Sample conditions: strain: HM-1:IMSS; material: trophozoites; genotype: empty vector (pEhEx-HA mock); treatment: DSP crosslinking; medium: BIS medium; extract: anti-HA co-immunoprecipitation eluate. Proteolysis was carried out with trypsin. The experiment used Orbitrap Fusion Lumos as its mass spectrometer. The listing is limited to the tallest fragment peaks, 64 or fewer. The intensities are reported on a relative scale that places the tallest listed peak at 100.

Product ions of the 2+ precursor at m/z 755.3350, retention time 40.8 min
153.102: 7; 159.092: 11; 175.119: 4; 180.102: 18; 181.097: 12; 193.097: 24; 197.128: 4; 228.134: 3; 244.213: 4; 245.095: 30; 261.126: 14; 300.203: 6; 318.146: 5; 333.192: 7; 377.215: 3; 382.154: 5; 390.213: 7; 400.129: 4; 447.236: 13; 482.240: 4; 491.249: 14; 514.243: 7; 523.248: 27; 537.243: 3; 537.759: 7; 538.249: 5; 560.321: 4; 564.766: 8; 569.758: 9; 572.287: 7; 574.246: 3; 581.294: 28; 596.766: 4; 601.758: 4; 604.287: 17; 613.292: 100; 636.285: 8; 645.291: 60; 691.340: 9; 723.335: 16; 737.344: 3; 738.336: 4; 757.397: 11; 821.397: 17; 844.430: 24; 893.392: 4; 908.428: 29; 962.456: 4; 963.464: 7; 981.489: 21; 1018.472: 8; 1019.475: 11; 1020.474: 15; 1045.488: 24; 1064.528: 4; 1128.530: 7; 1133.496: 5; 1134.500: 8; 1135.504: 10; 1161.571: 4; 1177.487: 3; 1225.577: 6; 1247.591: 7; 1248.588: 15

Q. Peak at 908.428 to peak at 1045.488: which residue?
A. The spacing comes out at 137.060. That corresponds to histidine (H), residue mass 137.059.

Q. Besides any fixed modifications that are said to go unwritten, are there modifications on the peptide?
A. Yes, the peptide is modified: oxidation on M4 and oxidation on M9.

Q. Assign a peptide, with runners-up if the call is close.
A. GYPM(+15.99)HSGGM(+15.99)LGGWK (99%)

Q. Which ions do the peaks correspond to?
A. y2 (333.192), y3 (390.213), y4 (447.236), y5 (560.321), y8 (821.397), y9 (908.428), y10 (1045.488), y10²⁺ (523.248), y11²⁺ (596.766), y12²⁺ (645.291), b3 (318.146), b12 (1177.487), y8-CH4SO (757.397), y9-CH4SO (844.430), y10-CH4SO (981.489), y10-CH4SO²⁺ (491.249), y10-H2O²⁺ (514.243), y11-CH4SO (1128.530), y11-CH4SO²⁺ (564.766), y12-CH4SO (1225.577), y12-CH4SO²⁺ (613.292), y12-H2O²⁺ (636.285), a2 (193.097), prec-CH4SO²⁺ (723.335), int. LGG (228.134), int. PM(+15.99)H (382.154), imm W (159.092)
Probable second peptide in the scan: IM(+15.99)LDGPQQAC(+57.02)TTR/2 at m/z 753.86, with y1 (175.119), b2 (261.126), y3 (377.215), y4 (537.243), y9 (1018.472), y10 (1133.496)